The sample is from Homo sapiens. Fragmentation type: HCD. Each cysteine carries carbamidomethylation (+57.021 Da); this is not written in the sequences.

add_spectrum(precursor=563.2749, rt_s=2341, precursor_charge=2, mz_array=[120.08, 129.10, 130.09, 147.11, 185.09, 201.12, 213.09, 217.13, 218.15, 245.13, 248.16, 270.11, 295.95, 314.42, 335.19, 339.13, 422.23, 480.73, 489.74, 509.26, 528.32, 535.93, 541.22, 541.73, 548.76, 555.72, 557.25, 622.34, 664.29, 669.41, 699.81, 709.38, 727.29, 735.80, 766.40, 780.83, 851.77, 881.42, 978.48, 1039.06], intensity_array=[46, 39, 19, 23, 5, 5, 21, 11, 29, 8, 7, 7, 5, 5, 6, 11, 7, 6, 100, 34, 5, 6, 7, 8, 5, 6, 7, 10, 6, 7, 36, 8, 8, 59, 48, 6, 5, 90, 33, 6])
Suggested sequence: FPDGSISSSTK [almost certain]
Monoisotopic mass: 1124.5350 Da
Mass error: +0.2 ppm
Matched intensity: 70%
Bonds covered: 10 of 10
Taxon: Homo sapiens
Precursor neutral mass: 1124.535 Da
Peak assignments:
ion	m/z
imm F	120.08
y1-18	129.10
y1-17	130.09
y1	147.11
PD-28 internal	185.09
SI internal	201.12
PD internal	213.09
a2	217.13
b2	245.13
y2	248.16
PDG internal	270.11
y3	335.19
y4	422.23
y10-18^2	480.73
y10^2	489.74
y5	509.26
y6	622.34
y7	709.38
y8	766.40
y9	881.42
y10	978.48